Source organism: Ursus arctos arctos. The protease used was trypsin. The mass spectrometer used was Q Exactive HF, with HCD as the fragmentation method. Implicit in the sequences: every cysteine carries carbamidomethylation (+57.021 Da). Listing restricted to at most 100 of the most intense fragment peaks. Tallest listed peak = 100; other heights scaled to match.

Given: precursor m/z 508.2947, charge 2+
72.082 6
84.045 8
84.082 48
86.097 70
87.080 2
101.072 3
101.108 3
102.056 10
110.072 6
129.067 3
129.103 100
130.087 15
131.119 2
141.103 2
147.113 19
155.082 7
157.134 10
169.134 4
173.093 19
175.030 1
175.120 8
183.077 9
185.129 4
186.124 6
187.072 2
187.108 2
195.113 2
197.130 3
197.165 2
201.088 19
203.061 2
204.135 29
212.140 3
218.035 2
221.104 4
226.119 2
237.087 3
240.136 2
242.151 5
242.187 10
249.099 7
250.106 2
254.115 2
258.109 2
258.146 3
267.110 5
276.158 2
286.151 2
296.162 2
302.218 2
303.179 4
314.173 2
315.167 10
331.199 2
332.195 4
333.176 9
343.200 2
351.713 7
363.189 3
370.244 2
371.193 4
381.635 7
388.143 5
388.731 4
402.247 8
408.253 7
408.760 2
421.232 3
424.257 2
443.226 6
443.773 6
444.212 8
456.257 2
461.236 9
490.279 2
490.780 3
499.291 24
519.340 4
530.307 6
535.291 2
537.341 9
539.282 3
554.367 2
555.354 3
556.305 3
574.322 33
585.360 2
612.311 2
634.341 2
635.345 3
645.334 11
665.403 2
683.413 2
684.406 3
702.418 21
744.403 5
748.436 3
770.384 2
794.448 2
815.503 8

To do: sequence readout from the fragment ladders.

Precursor neutral mass is 1014.575 Da (m/z 508.2947, charge state 2+).

In the y series, reading runs from the C-terminus and begins at water plus a proton (19.018):
y1 147.113: +128.095 = K
y2 204.135: +57.022 = G
y3 333.176: +129.041 = E
y4 461.236: +128.060 = Q
y5 574.322: +113.086 = L/I
y6 702.418: +128.096 = K
y7 815.503: +113.085 = L/I
Between the last y ion and the whole peptide (MH+): 200.08 = a mass that would fit A + E

b ions: N-terminus first, starting mass one proton (1.007):
b2 201.088: +200.081 = a mass that would fit A + E
b3 314.173: +113.085 = L/I
b5 555.354: +241.181 = a mass that would fit K + L/I
b6 683.413: +128.059 = Q
Spacing between the final b ion and MH+ minus water: 314.16 = a mass that would fit K + W

Partial sequence: [gap 200.081]LKLQEGK. Each L may be isoleucine.

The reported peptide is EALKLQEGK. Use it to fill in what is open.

200.081: EA, 200.080 by calculation
Calculated mass 1014.571 Da; observed 1014.575 Da.

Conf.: 0.99
Peak identities: 147.113 = y1; 204.135 = y2; 333.176 = y3; 461.236 = y4; 574.322 = y5; 702.418 = y6; 351.713 = y6²⁺; 815.503 = y7; 408.253 = y7²⁺; 443.773 = y8²⁺; 201.088 = b2; 314.173 = b3; 555.354 = b5; 683.413 = b6; 129.103 = y1-H2O; 130.087 = y1-NH3; 186.124 = y2-H2O; 187.108 = y2-NH3; 315.167 = y3-H2O; 443.226 = y4-H2O; 444.212 = y4-NH3; 684.406 = y6-H2O; 343.200 = y6-NH3²⁺; 183.077 = b2-H2O; 296.162 = b3-H2O; 424.257 = b4-H2O; 537.341 = b5-H2O; 665.403 = b6-H2O; 794.448 = b7-H2O; 102.056 = a1; 173.093 = a2; 499.291 = parent-H2O²⁺; 157.134 = int(AL-CO); 185.129 = int(AL); 187.072 = int(EG); 242.151 = int(LQ); 242.187 = int(LK); 258.109 = int(QE); 370.244 = int(KLQ); 371.193 = int(LQE); 84.045 = Imm-E-H2O; 84.082 = Imm-K-NH3; 86.097 = Imm-L/I; 101.072 = Imm-Q; 101.108 = Imm-K